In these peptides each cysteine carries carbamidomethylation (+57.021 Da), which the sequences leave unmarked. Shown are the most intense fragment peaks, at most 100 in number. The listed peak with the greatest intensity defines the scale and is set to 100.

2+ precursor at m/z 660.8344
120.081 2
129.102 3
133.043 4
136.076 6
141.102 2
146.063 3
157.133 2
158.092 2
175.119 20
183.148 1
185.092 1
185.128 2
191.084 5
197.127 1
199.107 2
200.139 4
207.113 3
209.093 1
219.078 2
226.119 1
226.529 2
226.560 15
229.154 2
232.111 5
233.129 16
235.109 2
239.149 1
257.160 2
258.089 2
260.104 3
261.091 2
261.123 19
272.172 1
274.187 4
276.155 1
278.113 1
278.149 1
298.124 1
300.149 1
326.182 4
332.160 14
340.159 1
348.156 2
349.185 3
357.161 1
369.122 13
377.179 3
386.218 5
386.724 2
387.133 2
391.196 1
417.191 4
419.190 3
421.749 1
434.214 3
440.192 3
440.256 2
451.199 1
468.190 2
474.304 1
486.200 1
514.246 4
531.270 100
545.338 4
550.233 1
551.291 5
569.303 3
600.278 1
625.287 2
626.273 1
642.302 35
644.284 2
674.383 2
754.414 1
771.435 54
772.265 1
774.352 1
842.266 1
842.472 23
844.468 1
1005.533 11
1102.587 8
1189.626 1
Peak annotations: y1 +R (175.119) | y4 +SVI (474.304) | y5 +A (545.338) | y6 +E (674.383) | y7 +P (771.435) | y7++ (386.218) | y8 +A (842.472) | y9 +Y (1005.533) | y10 +P (1102.587) | y11 +S (1189.626) | b2 +MS (219.078) | b5 +PYA (550.233) | y1-NH3 (158.092) | y7-NH3 (754.414) | b3-H2O (298.124) | a2 (191.084) | int PYA (332.160) | int SPY (348.156) | int SPYA (419.190) | Y immonium (136.076)
Match: MSPYAPEASVIR
Confidence: 95%
Molecular formula: C58H93N15O18S | Theoretical neutral mass: 1319.6544 Da | Bonds covered: 9 of 11 | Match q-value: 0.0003 | Species: Fervidobacterium changbaicum | Precursor neutral mass: 1319.654 Da | Order not fixed by the main ion series: S9-I11

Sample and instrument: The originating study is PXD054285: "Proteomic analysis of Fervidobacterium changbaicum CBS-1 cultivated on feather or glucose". The sample derives from Fervidobacterium changbaicum. Conditions of this sample: strain: CBS-1; genome: CP026721. Protein cleavage by trypsin. Instrument: Orbitrap Exploris 480.